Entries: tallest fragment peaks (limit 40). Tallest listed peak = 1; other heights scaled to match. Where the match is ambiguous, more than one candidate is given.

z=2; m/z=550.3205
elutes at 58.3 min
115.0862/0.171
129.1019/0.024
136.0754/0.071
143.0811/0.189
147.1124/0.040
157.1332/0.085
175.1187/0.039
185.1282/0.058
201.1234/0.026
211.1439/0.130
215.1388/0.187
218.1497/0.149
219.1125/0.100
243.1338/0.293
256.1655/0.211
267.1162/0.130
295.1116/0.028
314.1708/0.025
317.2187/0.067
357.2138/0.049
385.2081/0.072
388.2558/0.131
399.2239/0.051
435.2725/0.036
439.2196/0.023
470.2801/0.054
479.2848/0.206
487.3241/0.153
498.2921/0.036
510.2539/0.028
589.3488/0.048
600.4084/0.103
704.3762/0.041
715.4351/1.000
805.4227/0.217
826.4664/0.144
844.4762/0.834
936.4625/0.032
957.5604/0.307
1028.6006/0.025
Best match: AAIELELAAAK, 0.55 or AAILEELAAAK, 0.20
The peaks leave doubt about the order of one residue pair.
Matched peaks (best match): 715.4351 y7; 844.4762 y8; 957.5604 y9; 243.1338 int(IE); 256.1655 b3; 479.2848 y9++; 143.0811 b2; 215.1388 int(IE-CO); 115.0862 a2; 218.1497 y2; 826.4664 y8-H2O; 157.1332 int(AI-CO); 385.2081 b4; 185.1282 int(AI); 470.2801 y9-H2O++; 357.2138 a4; 147.1124 y1; 498.2921 b5; 201.1234 y2-NH3; 314.1708 int(AIE); 1028.6006 y10; 129.1019 y1-H2O

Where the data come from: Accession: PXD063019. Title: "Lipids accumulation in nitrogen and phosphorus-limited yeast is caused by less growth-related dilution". Species listed for the study: Yarrowia lipolytica and Rhodotorula toruloides. Sample details: strain: IFO0880; material: cells; method: label-free data-dependent acquisition, Orbitrap Fusion Lumos. Proteolytic enzyme: trypsin. Fragmentation used: HCD.